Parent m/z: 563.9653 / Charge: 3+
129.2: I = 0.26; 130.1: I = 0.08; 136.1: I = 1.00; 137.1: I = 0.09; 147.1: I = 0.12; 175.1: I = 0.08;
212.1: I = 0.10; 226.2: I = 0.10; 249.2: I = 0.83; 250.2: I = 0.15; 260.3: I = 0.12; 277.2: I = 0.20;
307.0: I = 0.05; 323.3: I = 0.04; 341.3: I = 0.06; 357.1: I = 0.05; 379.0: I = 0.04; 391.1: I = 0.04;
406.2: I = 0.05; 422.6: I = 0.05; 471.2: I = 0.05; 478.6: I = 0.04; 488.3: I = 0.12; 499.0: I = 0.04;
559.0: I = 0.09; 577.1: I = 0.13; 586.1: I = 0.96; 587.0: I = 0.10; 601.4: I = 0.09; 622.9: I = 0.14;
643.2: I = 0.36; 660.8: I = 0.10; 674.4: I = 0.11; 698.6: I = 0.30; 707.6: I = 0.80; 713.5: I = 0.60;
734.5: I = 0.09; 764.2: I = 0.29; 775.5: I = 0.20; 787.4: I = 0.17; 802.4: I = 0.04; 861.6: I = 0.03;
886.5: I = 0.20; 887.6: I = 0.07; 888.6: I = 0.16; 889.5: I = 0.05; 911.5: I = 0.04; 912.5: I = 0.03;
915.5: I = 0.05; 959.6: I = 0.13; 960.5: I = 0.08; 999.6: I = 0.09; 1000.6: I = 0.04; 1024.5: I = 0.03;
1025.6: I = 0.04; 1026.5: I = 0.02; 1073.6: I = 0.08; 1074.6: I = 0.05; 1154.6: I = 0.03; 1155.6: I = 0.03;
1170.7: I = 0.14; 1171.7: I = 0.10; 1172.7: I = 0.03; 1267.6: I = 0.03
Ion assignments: y1 +K = 147.1; y2 +L = 260.3; y5 +ERE = 674.4; y6 +T = 775.5; y7 +L = 888.6; y8 +A = 959.6; y9 +N = 1073.6; y10 +P = 1170.7; y10 2+ = 586.1; y11 2+ +N = 643.2; y12 2+ +E = 707.6; y13 2+ +L = 764.2; b2 +YL = 277.2; b3 +E = 406.2; b7 = 802.4; b8 +L = 915.5; y1-H2O = 129.2; y10-H2O 2+ = 577.1; y12-H2O 2+ = 698.6; a2 = 249.2; Y immonium = 136.1; y7 iso1 = 889.5; y8 iso1 = 960.5; y9 iso1 = 1074.6; y10 iso1 = 1171.7
Leading candidate: YLENPNALTERELK (confident, 99%)
Elemental formula: C74H120N20O25
Calculated monoisotopic mass: 1688.8733 Da
Share of listed intensity explained: 67%
Cleavages seen: 11 of 13
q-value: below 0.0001
Protein match: KN motif and ankyrin repeat domain-containing protein 2 (Kank2, Q8BX02)
Protein's organism: Mus musculus

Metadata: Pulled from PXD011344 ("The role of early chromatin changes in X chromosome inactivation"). Sampled organism(s): Mus musculus. The study examines the order of chromatin and transcription changes during X chromosome loss of activity, induced by doxycycline-driven Xist expression in female mouse embryonic stem cells. To find HDAC3 interaction partners, anti-FLAG immunoprecipitations from endogenously 3xFLAG-tagged HDAC3 cells were compared with untagged parental cells by label-free mass spectrometry, in five replicates each. Conditions of this sample: strain: TX1072 female embryonic stem cell line or derived clone; material: embryonic stem cell nuclear extract; extract: anti-FLAG immunoprecipitation, on-bead digest. The proteins were cleaved with trypsin. Mass spectrometer Orbitrap Fusion, fragmentation HCD. Expect fragment mass errors of up to 0.5 m/z.